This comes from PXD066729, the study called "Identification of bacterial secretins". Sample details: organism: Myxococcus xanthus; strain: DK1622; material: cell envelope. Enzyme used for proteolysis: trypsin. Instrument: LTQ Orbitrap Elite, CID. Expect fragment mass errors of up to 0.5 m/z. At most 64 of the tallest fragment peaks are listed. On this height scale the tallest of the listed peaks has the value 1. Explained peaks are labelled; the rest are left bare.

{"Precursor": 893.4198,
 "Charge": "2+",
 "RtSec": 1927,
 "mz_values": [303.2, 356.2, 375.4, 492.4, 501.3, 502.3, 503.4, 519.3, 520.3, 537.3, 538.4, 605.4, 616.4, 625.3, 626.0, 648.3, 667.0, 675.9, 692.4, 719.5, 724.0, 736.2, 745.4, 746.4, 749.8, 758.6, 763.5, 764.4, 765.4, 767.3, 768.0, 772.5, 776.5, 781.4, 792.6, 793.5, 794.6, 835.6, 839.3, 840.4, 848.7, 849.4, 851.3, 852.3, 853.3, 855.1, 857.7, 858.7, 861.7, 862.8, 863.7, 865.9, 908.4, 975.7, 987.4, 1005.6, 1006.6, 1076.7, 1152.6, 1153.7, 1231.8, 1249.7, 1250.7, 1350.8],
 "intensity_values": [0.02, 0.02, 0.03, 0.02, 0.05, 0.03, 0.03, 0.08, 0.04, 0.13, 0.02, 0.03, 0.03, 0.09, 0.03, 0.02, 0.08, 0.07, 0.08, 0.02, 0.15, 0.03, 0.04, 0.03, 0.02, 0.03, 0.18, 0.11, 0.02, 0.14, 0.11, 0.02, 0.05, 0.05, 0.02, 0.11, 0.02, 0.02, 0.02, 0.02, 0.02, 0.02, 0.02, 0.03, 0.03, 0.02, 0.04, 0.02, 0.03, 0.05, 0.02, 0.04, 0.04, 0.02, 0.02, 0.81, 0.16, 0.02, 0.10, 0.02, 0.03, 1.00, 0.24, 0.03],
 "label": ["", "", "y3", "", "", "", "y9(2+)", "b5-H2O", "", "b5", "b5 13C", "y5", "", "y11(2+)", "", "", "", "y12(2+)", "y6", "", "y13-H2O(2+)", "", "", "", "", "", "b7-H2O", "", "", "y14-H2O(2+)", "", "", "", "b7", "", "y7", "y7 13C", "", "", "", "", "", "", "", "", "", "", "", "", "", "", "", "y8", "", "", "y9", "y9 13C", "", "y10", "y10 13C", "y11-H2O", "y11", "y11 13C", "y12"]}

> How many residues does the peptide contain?
Its length is 16 residues.

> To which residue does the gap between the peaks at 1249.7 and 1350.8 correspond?
With a residue mass of 101.0, threonine (T) matches the gap of 101.1.

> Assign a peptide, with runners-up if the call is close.
AYSNTPFPDTSTELSR
ID confidence: near certain